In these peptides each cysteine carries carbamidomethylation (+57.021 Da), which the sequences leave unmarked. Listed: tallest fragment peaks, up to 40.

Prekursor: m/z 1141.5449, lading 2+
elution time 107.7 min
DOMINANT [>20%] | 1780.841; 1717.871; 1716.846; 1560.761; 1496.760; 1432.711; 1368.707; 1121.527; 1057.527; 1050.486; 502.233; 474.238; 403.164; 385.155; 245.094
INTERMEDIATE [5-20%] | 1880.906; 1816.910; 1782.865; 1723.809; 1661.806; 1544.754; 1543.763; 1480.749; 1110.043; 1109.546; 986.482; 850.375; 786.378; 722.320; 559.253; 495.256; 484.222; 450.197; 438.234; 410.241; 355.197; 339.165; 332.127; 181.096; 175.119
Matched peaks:
175.119: y1 +R
1050.486: y9
1121.527: y10 +A
1432.711: y13 +PTL
1560.761: y14 +Q
1723.809: y15 +Y
1780.841: y16 +G
245.094: b2 +M[+15.9949]P
332.127: b3 +S
403.164: b4 +A
502.233: b5 +V
559.253: b6 +G
722.320: b7 +Y
850.375: b8 +Q
986.482: y9-CH4SO
1057.527: y10-CH4SO
1368.707: y13-CH4SO
1496.760: y14-CH4SO
1716.846: y16-CH4SO
181.096: b2-CH4SO
339.165: b4-CH4SO
385.155: b4-H2O
438.234: b5-CH4SO
484.222: b5-H2O
495.256: b6-CH4SO
786.378: b8-CH4SO
474.238: a5
1109.546: prec-CH4SO 2+
355.197: int. PSAV
1110.043: prec-CH4SO 2+ 13C
Ranking:
#1 M[+15.9949]PSAVGYQPTLATEM[+15.9949]GALQER | 50%
#2 M[+15.9949]PSAVGYQPTLATEMGSLQER | 20%
Measured neutral mass: 2281.075 Da

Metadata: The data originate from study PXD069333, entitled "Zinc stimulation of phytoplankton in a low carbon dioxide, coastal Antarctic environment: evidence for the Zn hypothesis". The sample: organism: marine phytoplankton community (marine metagenome); material: seawater particulate biomass on GFF filter; setting: coastal Antarctic surface ocean, shipboard incubation; treatment: unamended control. The proteins underwent trypsin digestion. The instrument used was Orbitrap Fusion.